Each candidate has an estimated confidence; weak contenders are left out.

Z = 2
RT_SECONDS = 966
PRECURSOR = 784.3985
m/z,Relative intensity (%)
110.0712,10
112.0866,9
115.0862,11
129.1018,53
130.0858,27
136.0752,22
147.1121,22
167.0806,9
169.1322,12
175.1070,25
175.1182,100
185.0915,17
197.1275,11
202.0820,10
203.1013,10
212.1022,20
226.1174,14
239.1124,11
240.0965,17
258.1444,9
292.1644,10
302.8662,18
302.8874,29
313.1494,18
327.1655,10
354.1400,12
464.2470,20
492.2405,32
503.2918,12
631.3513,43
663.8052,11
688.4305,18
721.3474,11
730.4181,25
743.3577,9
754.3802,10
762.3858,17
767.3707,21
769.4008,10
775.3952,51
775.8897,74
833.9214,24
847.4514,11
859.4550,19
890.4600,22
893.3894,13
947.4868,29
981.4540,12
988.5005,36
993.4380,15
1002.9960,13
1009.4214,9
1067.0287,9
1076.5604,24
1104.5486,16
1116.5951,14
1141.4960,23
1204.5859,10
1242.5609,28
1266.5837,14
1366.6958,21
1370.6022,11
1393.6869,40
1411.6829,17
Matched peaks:
175.1182,y1+
492.2405,y4+
847.4514,y7+
1104.5486,y9+
663.8052,y11++
464.2470,b4+
721.3474,b6+
1076.5604,b9+
1393.6869,b12+
775.3952,prec-H2O++
775.8897,prec-NH3++
112.0866,imm R-NH3
Sequence: KLAEQELIETSER with a sodium ion in place of a proton (+21.982 Da); the site is not settled (tentative)

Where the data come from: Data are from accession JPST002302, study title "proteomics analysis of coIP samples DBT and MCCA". The sample was taken from Mus musculus. The sample: genotype: wild type; treatment: anti-MCCA antibody pull-down. For digestion, trypsin was used. The instrument in this experiment was Q Exactive; ions were fragmented by HCD.